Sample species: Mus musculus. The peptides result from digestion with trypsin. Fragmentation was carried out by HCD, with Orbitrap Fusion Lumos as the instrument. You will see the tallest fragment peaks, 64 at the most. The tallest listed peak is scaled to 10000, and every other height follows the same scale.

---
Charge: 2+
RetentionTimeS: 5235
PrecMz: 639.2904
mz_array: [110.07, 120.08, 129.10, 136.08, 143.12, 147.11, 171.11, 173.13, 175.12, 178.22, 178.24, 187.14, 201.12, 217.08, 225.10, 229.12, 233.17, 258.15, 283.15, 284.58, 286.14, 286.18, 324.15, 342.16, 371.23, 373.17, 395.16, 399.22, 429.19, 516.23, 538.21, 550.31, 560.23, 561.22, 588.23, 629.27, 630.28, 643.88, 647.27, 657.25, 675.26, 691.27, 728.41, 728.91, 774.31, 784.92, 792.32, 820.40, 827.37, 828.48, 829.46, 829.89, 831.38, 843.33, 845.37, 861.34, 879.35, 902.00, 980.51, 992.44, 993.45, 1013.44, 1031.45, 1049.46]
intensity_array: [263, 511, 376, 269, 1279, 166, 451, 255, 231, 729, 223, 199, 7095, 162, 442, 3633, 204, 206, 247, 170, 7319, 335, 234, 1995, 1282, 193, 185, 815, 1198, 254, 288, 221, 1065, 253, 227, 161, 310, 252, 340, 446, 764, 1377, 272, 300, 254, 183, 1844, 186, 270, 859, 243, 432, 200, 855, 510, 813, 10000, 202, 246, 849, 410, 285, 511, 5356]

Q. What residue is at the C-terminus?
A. Tryptophan, symbol W.

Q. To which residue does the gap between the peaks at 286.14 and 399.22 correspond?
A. The gap amounts to 113.08; the matching residue is leucine or isoleucine (L/I) at residue mass 113.08.

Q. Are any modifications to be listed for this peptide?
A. None to report.

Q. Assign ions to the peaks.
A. immonium H 110.07, int LG-CO 143.12, int LG 171.11, a(2) 201.12, int SH 225.10, b(2) 229.12, a(3) 258.15, b(3) 286.14, y(2)-H2O 324.15, y(2) 342.16, a(4) 371.23, b(4) 399.22, y(3) 429.19, y(9)-H2O^2+ 516.23, y(4) 560.23, precursor-H2O^2+ 630.28, y(5) 691.27, y(6)-H2O 774.31, y(6) 792.32, b(8)-H2O 831.38, y(7)-H2O 861.34, y(7) 879.35, y(8) 992.44, y(9)-H2O 1031.45, y(9) 1049.46

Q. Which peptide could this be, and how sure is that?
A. DLGISTMMSHW 99%